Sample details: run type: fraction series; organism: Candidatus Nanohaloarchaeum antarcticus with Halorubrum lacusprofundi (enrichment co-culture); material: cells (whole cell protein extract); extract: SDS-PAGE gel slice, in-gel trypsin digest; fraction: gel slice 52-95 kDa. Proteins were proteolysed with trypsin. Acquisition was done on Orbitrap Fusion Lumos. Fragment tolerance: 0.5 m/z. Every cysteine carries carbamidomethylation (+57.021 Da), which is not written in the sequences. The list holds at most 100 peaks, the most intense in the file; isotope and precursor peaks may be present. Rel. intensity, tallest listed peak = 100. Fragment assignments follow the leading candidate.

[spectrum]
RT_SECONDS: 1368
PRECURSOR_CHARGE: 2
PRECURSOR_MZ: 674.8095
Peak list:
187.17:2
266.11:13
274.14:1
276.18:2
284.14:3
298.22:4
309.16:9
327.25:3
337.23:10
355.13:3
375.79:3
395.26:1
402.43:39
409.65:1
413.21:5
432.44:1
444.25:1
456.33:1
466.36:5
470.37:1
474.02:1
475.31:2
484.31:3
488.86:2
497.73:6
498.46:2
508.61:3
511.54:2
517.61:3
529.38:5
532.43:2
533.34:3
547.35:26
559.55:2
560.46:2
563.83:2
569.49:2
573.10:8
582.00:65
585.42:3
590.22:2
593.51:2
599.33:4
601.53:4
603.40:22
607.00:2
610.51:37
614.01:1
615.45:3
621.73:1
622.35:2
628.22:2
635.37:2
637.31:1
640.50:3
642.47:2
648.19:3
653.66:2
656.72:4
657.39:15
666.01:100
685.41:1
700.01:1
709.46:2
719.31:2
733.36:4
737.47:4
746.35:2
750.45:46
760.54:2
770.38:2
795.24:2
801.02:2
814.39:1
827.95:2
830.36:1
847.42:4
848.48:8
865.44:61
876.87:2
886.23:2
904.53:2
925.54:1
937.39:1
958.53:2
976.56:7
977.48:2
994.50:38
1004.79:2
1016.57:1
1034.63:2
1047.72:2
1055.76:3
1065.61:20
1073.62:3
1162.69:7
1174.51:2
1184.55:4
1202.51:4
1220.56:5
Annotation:
mz,ion
603.40,y5+
750.45,y6+ +F
375.79,y6++
865.44,y7+ +D
994.50,y8+ +E
1065.61,y9+ +A
533.34,y9++
1162.69,y10+ +P
582.00,y10++
610.51,y11++ +G
284.14,b3+ +EGP
355.13,b4+ +A
484.31,b5+ +E
599.33,b6+ +D
1073.62,b10+
529.38,y4-NH3+
585.42,y5-H2O+
733.36,y6-NH3+
847.42,y7-H2O+
848.48,y7-NH3+
976.56,y8-H2O+
573.10,y10-H2O++
266.11,b3-H2O+
337.23,b4-H2O+
466.36,b5-H2O+
1184.55,b11-H2O+
327.25,a4+
666.01,prec-H2O++
Candidate: EGPAEDFGNREK (almost certain, 99%)
PTMs: none | Monoisotopic mass: 1347.6055 Da | Error: -0.8 ppm | Intensity explained: 68% | Backbone bonds with an ion: 8 of 11 | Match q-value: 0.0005 | Observed mass: 1347.604 Da | Order not fixed by the main ion series: G8-R10, E11-K12